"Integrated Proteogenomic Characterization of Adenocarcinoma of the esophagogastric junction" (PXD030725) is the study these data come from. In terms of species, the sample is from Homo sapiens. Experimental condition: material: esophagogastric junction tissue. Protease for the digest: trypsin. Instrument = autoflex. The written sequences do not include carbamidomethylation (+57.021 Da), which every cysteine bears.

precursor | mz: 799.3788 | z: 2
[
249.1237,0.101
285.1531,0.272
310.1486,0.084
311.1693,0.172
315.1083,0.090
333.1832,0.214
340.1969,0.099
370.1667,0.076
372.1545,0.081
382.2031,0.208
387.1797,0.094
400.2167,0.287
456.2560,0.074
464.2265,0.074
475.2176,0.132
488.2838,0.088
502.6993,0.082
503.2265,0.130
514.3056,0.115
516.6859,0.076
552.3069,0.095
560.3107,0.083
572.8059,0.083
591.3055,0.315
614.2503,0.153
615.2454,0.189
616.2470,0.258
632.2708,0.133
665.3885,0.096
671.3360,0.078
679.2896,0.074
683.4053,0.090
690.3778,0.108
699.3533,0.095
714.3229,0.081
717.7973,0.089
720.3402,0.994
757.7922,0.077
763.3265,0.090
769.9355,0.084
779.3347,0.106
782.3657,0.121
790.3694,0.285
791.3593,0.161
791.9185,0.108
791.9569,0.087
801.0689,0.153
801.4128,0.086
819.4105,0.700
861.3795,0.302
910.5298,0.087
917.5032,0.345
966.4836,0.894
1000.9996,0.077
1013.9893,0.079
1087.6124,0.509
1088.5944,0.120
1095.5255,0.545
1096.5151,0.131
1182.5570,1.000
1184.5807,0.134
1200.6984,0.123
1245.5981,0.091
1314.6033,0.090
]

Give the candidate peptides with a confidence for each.
GLNMSEFVCNLSAR - 0.99

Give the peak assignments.
y3 333.1832, y5 560.3107, y6 720.3402, y7 819.4105, y8 966.4836, y9 1095.5255, y10 1182.5570, y12^2 714.3229, b3 285.1531, b5 503.2265, b6 632.2708, b7 779.3347, y7-H2O 801.4128, b6-H2O 614.2503, b6-NH3 615.2454, b8-NH3 861.3795, p-H2O^2 790.3694